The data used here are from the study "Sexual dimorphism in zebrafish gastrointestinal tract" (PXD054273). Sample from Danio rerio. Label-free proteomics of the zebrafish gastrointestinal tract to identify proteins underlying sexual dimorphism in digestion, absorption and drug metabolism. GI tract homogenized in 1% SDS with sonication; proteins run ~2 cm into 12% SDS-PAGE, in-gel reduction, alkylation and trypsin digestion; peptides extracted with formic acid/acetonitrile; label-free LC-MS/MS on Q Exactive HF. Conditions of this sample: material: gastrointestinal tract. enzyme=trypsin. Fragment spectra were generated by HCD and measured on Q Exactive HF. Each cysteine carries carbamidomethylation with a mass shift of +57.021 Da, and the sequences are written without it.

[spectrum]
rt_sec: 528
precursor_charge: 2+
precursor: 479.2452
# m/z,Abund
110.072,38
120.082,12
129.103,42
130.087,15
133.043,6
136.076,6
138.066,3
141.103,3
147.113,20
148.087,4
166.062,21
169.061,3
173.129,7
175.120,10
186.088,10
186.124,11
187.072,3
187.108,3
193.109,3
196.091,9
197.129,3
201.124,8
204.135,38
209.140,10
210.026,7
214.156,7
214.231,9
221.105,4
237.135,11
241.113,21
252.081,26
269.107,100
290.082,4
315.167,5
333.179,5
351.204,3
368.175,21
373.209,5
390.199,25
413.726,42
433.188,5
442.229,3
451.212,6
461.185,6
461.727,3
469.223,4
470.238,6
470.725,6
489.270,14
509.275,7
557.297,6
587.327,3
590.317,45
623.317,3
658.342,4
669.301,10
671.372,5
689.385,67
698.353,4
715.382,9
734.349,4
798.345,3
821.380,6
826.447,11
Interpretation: MHVTVGEGK
Reliability: 0.99
Also possible: none found
PTMs: none
Monoisotopic mass: 956.4750 Da
Matched intensity: 71%
Bond coverage: 8 of 8
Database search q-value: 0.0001
Protein match: Protein kinase C (prkcaa, A0A8M9PM31)
Location: 171-179
Taxon: Danio rerio
Measured neutral mass: 956.476 Da
Interpreted peaks:
mz,ion
110.072,immonium H
129.103,y1-H2O
130.087,y1-NH3
147.113,y1
169.061,int. GE-H2O
173.129,int. VT-CO
186.124,y2-H2O
187.072,int. GE
187.108,y2-NH3
201.124,int. VT
204.135,y2
209.140,int. HV-CO
237.135,int. HV
241.113,a2
269.107,b2
315.167,y3-H2O
333.179,y3
368.175,b3
390.199,y4
413.726,y8^2+
451.212,b4-H2O
469.223,b4
470.238,p-H2O^2+
489.270,y5
590.317,y6
671.372,y7-H2O
689.385,y7
826.447,y8
Likely interfering peptide: CECSAGFK/2 at m/z 479.69, with b2 290.082, y3 351.204, y5 509.275, y6 669.301, y7 798.345